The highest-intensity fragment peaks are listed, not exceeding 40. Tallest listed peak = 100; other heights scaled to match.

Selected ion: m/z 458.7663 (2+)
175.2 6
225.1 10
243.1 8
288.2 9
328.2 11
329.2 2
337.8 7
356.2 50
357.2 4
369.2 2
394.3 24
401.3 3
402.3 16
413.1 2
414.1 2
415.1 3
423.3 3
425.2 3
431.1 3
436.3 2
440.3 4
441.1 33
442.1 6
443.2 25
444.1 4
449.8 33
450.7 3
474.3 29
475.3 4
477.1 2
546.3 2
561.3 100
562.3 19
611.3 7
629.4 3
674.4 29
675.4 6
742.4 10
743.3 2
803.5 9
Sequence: [Acetyl]-SLISWLR - 0.99
PTMs: acetylation on the N-terminus
Chemical formula: C43H69N11O11
Monoisotopic mass: 915.5178 Da
Mass error: +0.3 ppm
Explained intensity: 81%
Residues the ladder does not order: none
Labelled peaks:
- y1, 175.2
- b2-H2O, 225.1
- b2, 243.1
- y2, 288.2
- a3, 328.2
- y5 2+, 337.8
- b3, 356.2
- b3 isotope, 357.2
- y6 2+, 394.3
- b4-H2O, 425.2
- b4, 443.2
- b4 isotope, 444.1
- p-H2O 2+, 449.8
- y3, 474.3
- y3 isotope, 475.3
- y4, 561.3
- y4 isotope, 562.3
- b5-H2O, 611.3
- b5, 629.4
- y5, 674.4
- y5 isotope, 675.4
- b6, 742.4
- b6 isotope, 743.3

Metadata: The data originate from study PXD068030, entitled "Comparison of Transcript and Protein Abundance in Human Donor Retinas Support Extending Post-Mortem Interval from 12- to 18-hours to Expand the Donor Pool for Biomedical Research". Derived from Homo sapiens. The sample: material: retina (macular punch inferior to fovea); mixed in multiplex: post-mortem interval 12 h and 18 h, 7 donors; fraction: high pH fraction 25% acetonitrile. Protease: trypsin. Fragmentation by CID; spectra measured on Orbitrap Eclipse. Fragments were measured at unit resolution, so match them within 0.5 m/z.